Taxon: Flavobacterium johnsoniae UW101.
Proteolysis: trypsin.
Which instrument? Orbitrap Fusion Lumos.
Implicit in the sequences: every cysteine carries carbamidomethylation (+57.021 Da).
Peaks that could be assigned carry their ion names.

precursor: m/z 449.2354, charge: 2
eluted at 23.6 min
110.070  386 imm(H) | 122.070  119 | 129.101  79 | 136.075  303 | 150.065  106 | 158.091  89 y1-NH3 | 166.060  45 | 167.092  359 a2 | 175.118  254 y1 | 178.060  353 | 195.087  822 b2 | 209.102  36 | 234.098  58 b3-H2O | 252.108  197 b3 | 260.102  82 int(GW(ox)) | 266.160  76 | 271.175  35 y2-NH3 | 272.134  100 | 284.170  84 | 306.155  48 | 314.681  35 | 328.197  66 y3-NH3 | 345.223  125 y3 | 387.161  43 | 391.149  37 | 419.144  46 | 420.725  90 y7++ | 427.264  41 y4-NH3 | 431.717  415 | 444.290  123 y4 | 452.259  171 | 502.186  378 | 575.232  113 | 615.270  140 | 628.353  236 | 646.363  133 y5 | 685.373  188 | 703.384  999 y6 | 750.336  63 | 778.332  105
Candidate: GHGW(ox)VGIR
Estimated confidence: 90%
Next best: -
Modifications: oxidation on W4
Calculated mass: 896.4617 Da
Precursor error: -6.1 ppm
Matched intensity: 54%
Bonds covered: 6 of 7
Source protein: Nicotinate-nucleotide adenylyltransferase (Fjoh_2441, A5FH54)
Location: 132-139
Taxon: Flavobacterium johnsoniae
Precursor neutral mass: 896.456 Da